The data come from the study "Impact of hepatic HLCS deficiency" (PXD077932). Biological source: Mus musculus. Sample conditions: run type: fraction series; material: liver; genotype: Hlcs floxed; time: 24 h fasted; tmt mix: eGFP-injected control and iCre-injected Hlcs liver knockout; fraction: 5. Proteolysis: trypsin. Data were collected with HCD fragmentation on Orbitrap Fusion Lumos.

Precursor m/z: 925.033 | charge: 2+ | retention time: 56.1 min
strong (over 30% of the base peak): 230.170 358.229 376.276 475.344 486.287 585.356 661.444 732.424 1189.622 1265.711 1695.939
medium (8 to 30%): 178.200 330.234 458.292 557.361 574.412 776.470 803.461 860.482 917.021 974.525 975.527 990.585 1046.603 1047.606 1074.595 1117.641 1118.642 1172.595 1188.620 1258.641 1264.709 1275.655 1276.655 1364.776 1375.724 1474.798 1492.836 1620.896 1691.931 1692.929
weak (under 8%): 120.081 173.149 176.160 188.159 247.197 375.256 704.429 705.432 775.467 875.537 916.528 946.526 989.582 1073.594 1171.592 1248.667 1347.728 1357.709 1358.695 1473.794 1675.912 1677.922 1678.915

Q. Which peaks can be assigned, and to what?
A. 120.081 is imm. F; 230.170 is cleaved tag; 330.234 is a1; 358.229 is b1; 376.276 is y1; 458.292 is a2; 475.344 is y2; 486.287 is b2; 557.361 is a3; 574.412 is y3; 585.356 is b3; 661.444 is y4; 704.429 is a4; 732.424 is b4; 775.467 is a5; 776.470 is y5; 803.461 is b5; 860.482 is b6; 875.537 is y6; 946.526 is a7; 974.525 is b7; 989.582 is y7; 1046.603 is y8; 1047.606 is y8 13C; 1073.594 is b8; 1117.641 is y9; 1118.642 is y9 13C; 1171.592 is b9-17; 1188.620 is b9; 1264.709 is y10; 1275.655 is b10; 1473.794 is b12; 1474.798 is y12-17

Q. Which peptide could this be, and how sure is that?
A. {"(tmt)-QQVFAGNVDSVVK(tmt)": 0.99}

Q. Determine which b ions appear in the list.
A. b1, b2, b3, b4, b5, b6, b7, b8, b9, b10 and b12.

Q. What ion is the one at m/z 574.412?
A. The peak at m/z 574.412 is y3: the last 3 residues (VVK), charge 1+.